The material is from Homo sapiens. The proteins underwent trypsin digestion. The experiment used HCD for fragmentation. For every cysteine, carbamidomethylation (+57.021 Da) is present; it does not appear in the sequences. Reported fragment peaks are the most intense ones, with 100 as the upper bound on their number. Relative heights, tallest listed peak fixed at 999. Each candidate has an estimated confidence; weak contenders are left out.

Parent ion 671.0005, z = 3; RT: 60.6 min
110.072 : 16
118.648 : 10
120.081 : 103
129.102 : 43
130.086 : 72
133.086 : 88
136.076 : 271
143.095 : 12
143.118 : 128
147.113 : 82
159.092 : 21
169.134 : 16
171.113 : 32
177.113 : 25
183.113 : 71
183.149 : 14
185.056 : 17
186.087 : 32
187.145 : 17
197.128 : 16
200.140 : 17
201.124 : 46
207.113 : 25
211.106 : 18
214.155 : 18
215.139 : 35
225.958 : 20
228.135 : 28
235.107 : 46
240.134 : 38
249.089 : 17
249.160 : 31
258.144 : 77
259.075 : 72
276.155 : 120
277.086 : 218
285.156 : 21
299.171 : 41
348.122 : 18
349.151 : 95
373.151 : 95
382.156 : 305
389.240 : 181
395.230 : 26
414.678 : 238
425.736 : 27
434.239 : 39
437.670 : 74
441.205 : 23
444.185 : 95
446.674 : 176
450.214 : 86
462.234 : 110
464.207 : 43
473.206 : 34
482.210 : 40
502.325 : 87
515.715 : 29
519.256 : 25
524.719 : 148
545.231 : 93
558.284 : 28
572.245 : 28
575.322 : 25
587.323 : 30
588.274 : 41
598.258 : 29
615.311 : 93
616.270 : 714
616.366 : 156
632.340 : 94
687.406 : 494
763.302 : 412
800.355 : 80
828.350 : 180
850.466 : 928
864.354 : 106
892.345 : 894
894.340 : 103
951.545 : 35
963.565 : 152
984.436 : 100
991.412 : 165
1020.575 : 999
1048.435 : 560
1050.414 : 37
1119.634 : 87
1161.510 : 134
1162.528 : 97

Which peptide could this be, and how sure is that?
DRGDTAM(+15.99)EVGIYANILEK
Assignment confidence: very strong, 99%
Next best: -

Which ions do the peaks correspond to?
1020.575 is y9, 850.466 is y7, 892.345 is b8, 616.270 is b6, 1048.435 is b10, 687.406 is y6, 763.302 is b7, 382.156 is b7²⁺, 136.076 is imm(Y), 277.086 is int(M(+15.99)E), 389.240 is y3, 828.350 is b8-CH4SO, 446.674 is b8²⁺, 991.412 is b9, 616.366 is y5, 963.565 is y8, 524.719 is b10²⁺, 1161.510 is b11, 143.118 is int(GI-CO), 276.155 is y2, 462.234 is int(IYAN), 864.354 is a8, 984.436 is b10-CH4SO, 349.151 is int(YAN), 444.185 is b4, 373.151 is b7-H2O²⁺, 545.231 is b5, 1119.634 is y10, 502.325 is y4, 147.113 is y1, 258.144 is y2-H2O, 437.670 is b8-H2O²⁺, 130.086 is y1-NH3, 259.075 is int(M(+15.99)E-H2O), 235.107 is int(YA), 129.102 is y1-H2O, 588.274 is a6, 299.171 is int(ANI), 186.087 is int(AN), 171.113 is int(GI), 598.258 is b6-H2O, 515.715 is b10-H2O²⁺, 228.135 is int(NI), 425.736 is y7²⁺, 207.113 is int(YA-CO), 348.122 is int(AM(+15.99)E), 200.140 is int(NI-CO), 249.089 is int(M(+15.99)E-CO)

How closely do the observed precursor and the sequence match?
Taking 670.9982 as the calculated m/z, the error equals +3.4 ppm.

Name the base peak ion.
What appears at m/z 1020.575 is y9, namely the last 9 residues (GIYANILEK), charge 1+.

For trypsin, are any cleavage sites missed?
Missed cleavage count: 1; located after R2.